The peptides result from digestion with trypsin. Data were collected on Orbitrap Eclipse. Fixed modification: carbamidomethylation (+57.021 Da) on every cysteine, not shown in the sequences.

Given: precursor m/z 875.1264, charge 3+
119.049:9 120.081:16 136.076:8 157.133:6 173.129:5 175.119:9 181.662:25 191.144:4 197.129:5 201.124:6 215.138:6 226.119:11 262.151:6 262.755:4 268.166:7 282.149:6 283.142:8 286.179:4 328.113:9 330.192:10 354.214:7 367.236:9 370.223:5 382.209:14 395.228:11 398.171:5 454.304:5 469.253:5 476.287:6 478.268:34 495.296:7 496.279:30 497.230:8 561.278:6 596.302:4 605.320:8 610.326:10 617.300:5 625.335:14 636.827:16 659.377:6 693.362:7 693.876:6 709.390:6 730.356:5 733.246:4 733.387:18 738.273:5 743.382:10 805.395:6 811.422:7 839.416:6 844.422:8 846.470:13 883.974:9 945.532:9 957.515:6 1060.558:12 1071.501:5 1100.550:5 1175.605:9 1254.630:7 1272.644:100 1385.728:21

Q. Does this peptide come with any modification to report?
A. Yes, namely cyclisation to pyroglutamate on the N-terminus.

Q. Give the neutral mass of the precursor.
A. M = (m/z − 1.00728) × 3 = 2622.357 Da.

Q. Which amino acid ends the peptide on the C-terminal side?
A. Arginine (R)

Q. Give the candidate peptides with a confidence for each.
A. (pyro)-QVALTFVDPQGVLPDDVLQETLSR
Estimated confidence: 0.99

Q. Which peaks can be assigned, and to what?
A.
imm. F: 120.08
internal LS-CO: 173.13
y1: 175.12
internal LT-H2O: 197.13
internal LS: 201.12
internal LT: 215.14
internal PQ: 226.12
y2: 262.15
internal ALT-H2O: 268.17
b3: 282.15
internal PQG: 283.14
internal ALT: 286.18
internal PDD: 328.11
a4: 367.24
internal PQGV: 382.21
b4: 395.23
y4: 476.29
b5-H2O: 478.27
internal PQGVL: 495.30
b5: 496.28
y5: 605.32
b6-H2O: 625.34
y11++: 636.83
y12++: 693.36
y6: 733.39
b8-H2O: 839.42
y7: 846.47
y16++: 883.97
y8: 945.53
y9: 1060.56
y10: 1175.61
y11-H2O: 1254.63
y11: 1272.64
y12: 1385.73

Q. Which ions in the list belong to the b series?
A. b3, b4 and b5.